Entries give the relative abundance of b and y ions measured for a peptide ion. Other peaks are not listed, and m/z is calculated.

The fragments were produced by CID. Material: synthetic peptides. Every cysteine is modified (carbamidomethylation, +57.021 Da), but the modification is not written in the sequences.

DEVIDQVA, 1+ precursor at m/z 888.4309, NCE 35
432.209   1 y4
457.229   2 b4
545.293   2 y5
572.256   1 b5
644.361   2 y6
700.315   12 b6
799.383   100 b7

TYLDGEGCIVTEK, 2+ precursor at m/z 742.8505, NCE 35
265.118   29 b2
276.155   4 y2
377.203   43 y3
378.202   16 b3
476.271   25 y4
493.229   20 b4
496.740   2 y9^2
550.251   3 b5
589.356   13 y5
610.795   90 y11^2
679.293   28 b6
692.327   8 y12^2
749.386   10 y6
806.408   99 y7
896.345   6 b8
935.450   21 y8
992.472   77 y9
1009.430   14 b9
1107.499   100 y10
1108.498   63 b10
1209.546   8 b11
1220.583   83 y11
1338.588   8 b12

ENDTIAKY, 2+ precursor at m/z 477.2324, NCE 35
182.081   34 y1
244.093   2 b2
298.176   2 y5^2
310.176   52 y2
359.120   1 b3
381.213   100 y3
386.695   4 b7^2
460.167   15 b4
494.297   29 y4
573.251   5 b5
595.345   9 y5
644.289   6 b6
710.372   9 y6
772.384   14 b7

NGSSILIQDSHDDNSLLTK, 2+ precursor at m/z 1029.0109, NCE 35
361.245   14 y3
459.220   5 b5
474.329   8 y4
561.361   9 y5
572.304   12 b6
576.786   2 b11^2
622.791   3 y11^2
634.299   1 b12^2
675.404   42 y6
685.388   15 b7
686.821   7 y12^2
743.363   14 y13^2
748.834   2 b14^2
790.430   43 y7
792.350   25 b15^2
799.905   59 y14^2
813.446   11 b8
848.892   8 b16^2
856.447   27 y15^2
899.963   40 y16^2
905.457   52 y8
928.473   80 b9
943.479   26 y17^2
955.958   16 b18^2
971.989   22 y18^2
1015.505   5 b10
1042.516   31 y9
1129.548   80 y10
1152.564   19 b11
1244.575   90 y11
1267.591   29 b12
1372.634   87 y12
1382.618   42 b13
1485.718   100 y13
1496.661   12 b14
1583.693   10 b15
1598.802   47 y14
1696.777   16 b16
1711.886   4 y15
1798.918   3 y16
1809.861   29 b17
1910.909   2 b18

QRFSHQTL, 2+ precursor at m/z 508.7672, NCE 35
233.150   9 y2
285.167   3 b2
328.667   5 b5^2
361.208   7 y3
392.696   100 b6^2
432.235   2 b3
443.220   98 b7^2
444.738   2 y7^2
498.267   3 y4
519.267   4 b4
585.299   1 y5
656.326   45 b5
732.367   4 y6
784.385   14 b6

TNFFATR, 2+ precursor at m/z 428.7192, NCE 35
175.119   2 y1
216.098   45 b2
276.167   9 y2
321.174   7 y5^2
347.204   43 y3
363.166   27 b3
378.195   2 y6^2
494.272   53 y4
510.235   6 b4
581.272   2 b5
641.341   100 y5
755.383   2 y6

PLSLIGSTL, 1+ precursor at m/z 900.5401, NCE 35
298.176   23 b3
320.182   3 y3
377.203   3 y4
411.260   69 b4
490.287   33 y5
524.344   100 b5
581.366   56 b6
603.371   22 y6
668.398   47 b7
690.403   23 y7
769.445   67 b8
803.487   4 y8

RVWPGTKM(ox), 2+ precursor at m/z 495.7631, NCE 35
166.053   14 y1
256.177   5 b2
270.158   1 b4^2
294.148   8 y2
395.196   15 y3
413.240   2 b7^2
417.713   1 y7^2
442.256   100 b3
452.217   3 y4
539.309   4 b4
549.270   44 y5
596.330   11 b5
697.378   40 b6
735.349   5 y6
825.473   51 b7
834.418   1 y7

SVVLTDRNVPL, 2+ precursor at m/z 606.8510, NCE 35
229.155   43 y2
286.176   1 b3
399.260   1 b4
492.777   5 b9^2
500.308   1 b5
513.801   4 y9^2
541.304   6 b10^2
563.335   1 y10^2
598.367   2 y5
713.394   2 y6
814.442   4 y7
885.479   2 b8
927.526   2 y8
984.547   100 b9

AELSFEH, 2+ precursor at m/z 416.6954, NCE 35
156.077   2 y1
201.087   51 b2
285.119   2 y2
314.171   14 b3
316.656   5 y5^2
381.177   3 y6^2
401.203   6 b4
432.188   7 y3
519.220   37 y4
632.304   100 y5

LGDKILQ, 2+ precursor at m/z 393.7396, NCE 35
147.076   45 y1
171.113   19 b2
260.160   25 y2
286.140   5 b3
320.705   6 b6^2
373.245   4 y3
414.235   11 b4
501.340   8 y4
527.319   24 b5
616.366   56 y5
640.403   100 b6
673.388   67 y6